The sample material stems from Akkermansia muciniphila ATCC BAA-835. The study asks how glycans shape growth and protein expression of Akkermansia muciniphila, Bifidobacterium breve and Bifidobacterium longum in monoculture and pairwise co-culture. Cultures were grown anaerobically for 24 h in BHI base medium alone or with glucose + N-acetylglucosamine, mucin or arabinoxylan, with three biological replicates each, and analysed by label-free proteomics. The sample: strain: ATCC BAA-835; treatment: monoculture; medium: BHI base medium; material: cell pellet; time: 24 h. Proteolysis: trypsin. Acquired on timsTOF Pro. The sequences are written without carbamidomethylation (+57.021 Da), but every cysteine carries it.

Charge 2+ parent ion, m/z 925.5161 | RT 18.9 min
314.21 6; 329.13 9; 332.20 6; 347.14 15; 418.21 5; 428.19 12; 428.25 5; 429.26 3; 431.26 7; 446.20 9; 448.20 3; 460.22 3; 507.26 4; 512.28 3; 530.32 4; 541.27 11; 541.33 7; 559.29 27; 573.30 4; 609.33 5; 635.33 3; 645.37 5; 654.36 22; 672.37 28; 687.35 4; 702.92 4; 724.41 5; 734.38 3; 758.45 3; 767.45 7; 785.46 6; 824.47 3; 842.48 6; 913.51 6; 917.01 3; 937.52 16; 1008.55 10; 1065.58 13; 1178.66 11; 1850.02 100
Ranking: {"MNTVLIIGAGGVGHVVANK": "99%"}
Elemental formula: C81H140N24O23S
Calculated monoisotopic mass: 1849.0244 Da
Cleavages seen: 11 of 18
Protein match: Saccharopine dehydrogenase (Amuc_0148, B2ULU8)
Protein positions: 1-19
Neutral mass: 1849.018 Da
Fragment annotation:
| m/z | ion |
|---|---|
| 329.13 | b3-H2O |
| 332.20 | y3 |
| 347.14 | b3 |
| 428.19 | b4-H2O |
| 428.25 | internal NTVL |
| 431.26 | y4 |
| 446.20 | b4 |
| 530.32 | y5 |
| 541.27 | b5-H2O |
| 559.29 | b5 |
| 654.36 | b6-H2O |
| 672.37 | b6 |
| 702.92 | y15^2+ |
| 724.41 | y7 |
| 767.45 | b7-H2O |
| 785.46 | b7 |
| 824.47 | b8-H2O |
| 842.48 | b8 |
| 913.51 | b9 |
| 917.01 | precursor-NH3^2+ |
| 937.52 | y10 |
| 1008.55 | y11 |
| 1065.58 | y12 |
| 1178.66 | y13 |
| 1850.02 | precursor |